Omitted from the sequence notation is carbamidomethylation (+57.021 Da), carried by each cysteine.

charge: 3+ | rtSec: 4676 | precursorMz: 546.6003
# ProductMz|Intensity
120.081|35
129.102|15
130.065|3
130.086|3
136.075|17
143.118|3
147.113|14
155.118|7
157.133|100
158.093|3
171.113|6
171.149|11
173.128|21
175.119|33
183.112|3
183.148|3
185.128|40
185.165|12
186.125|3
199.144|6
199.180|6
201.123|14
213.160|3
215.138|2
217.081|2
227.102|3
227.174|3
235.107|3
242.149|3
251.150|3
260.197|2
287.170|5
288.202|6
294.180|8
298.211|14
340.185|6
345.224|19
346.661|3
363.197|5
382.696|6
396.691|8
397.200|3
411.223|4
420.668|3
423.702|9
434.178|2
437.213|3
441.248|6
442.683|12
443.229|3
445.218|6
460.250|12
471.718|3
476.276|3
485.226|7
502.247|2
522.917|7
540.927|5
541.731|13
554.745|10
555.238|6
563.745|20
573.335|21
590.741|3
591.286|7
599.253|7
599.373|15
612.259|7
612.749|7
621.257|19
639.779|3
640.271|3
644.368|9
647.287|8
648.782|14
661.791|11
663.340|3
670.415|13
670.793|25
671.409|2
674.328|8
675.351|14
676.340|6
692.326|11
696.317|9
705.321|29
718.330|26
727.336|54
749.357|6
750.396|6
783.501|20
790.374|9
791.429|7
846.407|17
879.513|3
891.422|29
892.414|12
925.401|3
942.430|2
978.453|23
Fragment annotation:
ion	m/z
a2+	157.13
y13++	727.34
b2+	185.13
y1+	175.12
y13-H2O++	718.33
y12++	670.79
y10++	563.75
y3+	345.22
y11++	621.26
y8+	846.41
b3+	298.21
y4+	460.25
int(LV-CO)	185.17
y12-H2O++	661.79
y10-H2O++	554.75
y6-H2O+	674.33
y14+++	522.92
y13+++	485.23
y11-H2O++	612.26
y5+	591.29
y11-NH3++	612.75
y7+	749.36
y10-NH3++	555.24
int(IL-CO)	199.18
int(AV)	171.11
parent-NH3+++	540.93
int(AV-CO)	143.12
int(LV)	213.16
y4-NH3+	443.23
y1-NH3+	158.09
int(IL)	227.17
Proposed peptide: AILVDLEPGTMDAVR with a calcium ion in place of two protons (+37.947 Da) (unlocalised), 90%
Species: Nasonia vitripennis; Measured neutral mass: 1636.779 Da

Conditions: Species: Nasonia vitripennis. Cleaved with trypsin. Acquisition was done on Q Exactive HF.